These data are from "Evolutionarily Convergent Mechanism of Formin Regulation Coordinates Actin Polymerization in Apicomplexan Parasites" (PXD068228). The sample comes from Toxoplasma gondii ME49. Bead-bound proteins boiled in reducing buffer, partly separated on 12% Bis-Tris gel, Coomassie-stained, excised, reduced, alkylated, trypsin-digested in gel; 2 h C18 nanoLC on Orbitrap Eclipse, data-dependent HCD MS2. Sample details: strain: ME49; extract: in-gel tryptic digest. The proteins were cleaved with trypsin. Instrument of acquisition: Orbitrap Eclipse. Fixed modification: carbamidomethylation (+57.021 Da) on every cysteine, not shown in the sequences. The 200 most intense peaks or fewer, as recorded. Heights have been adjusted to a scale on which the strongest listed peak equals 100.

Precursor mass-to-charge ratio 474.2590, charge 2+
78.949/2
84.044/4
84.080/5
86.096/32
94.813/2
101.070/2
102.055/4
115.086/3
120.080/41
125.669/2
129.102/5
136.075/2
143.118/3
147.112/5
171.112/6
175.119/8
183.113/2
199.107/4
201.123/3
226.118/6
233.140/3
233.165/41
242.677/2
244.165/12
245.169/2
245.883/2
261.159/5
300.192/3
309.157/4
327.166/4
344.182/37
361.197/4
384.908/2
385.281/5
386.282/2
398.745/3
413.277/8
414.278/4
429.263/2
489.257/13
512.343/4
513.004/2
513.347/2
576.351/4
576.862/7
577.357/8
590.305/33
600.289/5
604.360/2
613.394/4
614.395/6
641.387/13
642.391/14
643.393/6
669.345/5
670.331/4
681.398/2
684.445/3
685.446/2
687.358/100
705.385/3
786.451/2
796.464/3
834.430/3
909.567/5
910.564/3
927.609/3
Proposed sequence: LFPTQWR
How sure: confident
Lower-ranked matches: none
PTMs: none | Formula: C46H66N12O10 | Error: +1.0 ppm | Intensity explained: 64% | Cleavages seen: 6 of 6 | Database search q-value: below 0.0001 | Source protein: Myb family DNA-binding domain-containing protein (TGME49_275480, S8GDA5) | Taxon: Toxoplasma gondii | Neutral mass: 946.503 Da | Order taken from the database: none
Identified fragments:
immonium Q-NH3: 84.044
immonium L/I: 86.096
immonium Q: 101.070
immonium F: 120.080
internal PT-CO: 171.112
y1: 175.119
internal PT: 199.107
a2: 233.165
b2: 261.159
internal PTQ-H2O: 309.157
internal PTQ: 327.166
y5²⁺: 344.182
y2: 361.197
y3: 489.257
y4: 590.305
y5-H2O: 669.345
y5-NH3: 670.331
y5: 687.358
y6: 834.430